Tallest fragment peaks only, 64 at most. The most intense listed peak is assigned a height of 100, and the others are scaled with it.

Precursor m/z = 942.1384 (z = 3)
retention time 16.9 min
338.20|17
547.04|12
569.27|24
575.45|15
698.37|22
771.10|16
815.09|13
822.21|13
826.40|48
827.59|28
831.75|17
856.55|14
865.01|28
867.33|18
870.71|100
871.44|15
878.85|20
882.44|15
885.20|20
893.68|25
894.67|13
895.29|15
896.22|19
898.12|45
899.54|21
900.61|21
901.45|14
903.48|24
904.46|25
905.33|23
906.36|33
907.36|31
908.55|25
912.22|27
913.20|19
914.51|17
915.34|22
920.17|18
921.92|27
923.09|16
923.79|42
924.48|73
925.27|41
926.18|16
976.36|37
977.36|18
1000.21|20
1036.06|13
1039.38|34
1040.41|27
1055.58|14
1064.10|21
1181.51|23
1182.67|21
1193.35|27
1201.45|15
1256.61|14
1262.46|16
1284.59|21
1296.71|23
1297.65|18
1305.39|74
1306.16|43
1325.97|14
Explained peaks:
* 569.27 = y4
* 698.37 = y5 +E
* 826.40 = y6 +K
* 1039.38 = y8 +NV
* 1296.71 = y10 +EQ
* 771.10 = y12^2 +ML
* 878.85 = y14^2 +SE
* 1256.61 = y21^2
* 1305.39 = y22^2 +P
* 870.71 = y22^3
* 1284.59 = b12
* 893.68 = b16^2
* 1000.21 = b18^2 +NV
* 1064.10 = b19^2 +K
* 1193.35 = b21^2 +EE
* 1325.97 = b23^2 +HQ
* 827.59 = y6 M+1
* 1040.41 = y8 M+1
* 1297.65 = y10 M+1
Proposed peptides:
  SKPVTSRPQSSEMLEQNVKEEHQR | 0.99
Formula: C116H194N38O42S | Calculated mass: 2823.3934 Da | Precursor error: +0.0 ppm | Bond coverage: 11 of 23 | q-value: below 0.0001 | Protein: NADH dehydrogenase (Ubiquinone) flavoprotein 3 (Ndufv3, Q91WP8) | Stretches of unproven order: S1-K2, V4-S10, S11-E12, M13-L14, E15-Q16, N17-V18, H22-Q23

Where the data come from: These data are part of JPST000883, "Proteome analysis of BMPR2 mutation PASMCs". Taxon: Mus musculus. Sample conditions: material: pulmonary artery smooth muscle cells; genotype: BMPR2 mutant, PERK conditional knockout; treatment: hypoxia. Proteins were digested with trypsin. Analysis was carried out on Orbitrap Fusion ETD. Expect fragment mass errors of up to 0.5 m/z.